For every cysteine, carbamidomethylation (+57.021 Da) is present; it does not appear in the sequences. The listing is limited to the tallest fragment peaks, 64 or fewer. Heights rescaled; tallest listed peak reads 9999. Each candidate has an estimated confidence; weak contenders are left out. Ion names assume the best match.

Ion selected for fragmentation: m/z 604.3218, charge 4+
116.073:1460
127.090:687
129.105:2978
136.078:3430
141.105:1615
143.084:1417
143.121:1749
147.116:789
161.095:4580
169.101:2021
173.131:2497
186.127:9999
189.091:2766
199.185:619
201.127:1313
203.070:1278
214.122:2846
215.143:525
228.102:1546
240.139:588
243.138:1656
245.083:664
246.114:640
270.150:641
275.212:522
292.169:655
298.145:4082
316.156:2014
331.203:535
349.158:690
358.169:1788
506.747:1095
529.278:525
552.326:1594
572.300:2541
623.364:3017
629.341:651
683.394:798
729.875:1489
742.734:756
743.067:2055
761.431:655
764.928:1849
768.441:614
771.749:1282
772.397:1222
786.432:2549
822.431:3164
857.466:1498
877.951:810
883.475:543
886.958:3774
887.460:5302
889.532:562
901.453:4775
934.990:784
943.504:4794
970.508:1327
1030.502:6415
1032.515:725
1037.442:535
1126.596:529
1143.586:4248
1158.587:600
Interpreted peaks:
y1-18 129.11
imm. Y 136.08
y1 147.12
y2 275.21
internal-DSI-18 298.15
internal-DSI 316.16
internal-YAN 349.16
internal-LED 358.17
y8-18^2 506.75
y4 552.33
y9^2 572.30
y5 623.36
y12^2 729.88
y6 786.43
y7 901.45
y8 1030.50
y9 1143.59
First choice: (ac)-YLPAKKNVDSILEDYANYKK
Match confidence: 90%
Molecular formula: C111H172N26O34
Calculated monoisotopic mass: 2413.2529 Da
Matched intensity: 36%
Bond coverage: 9 of 19
From protein: Mortality factor 4-like protein 1 (MORF4L1, Q9UBU8)
Position in protein: 222-241
Taxon: Homo sapiens
Observed mass: 2413.258 Da

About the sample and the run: Sampled organism(s): Homo sapiens. Fragmentation technique: HCD.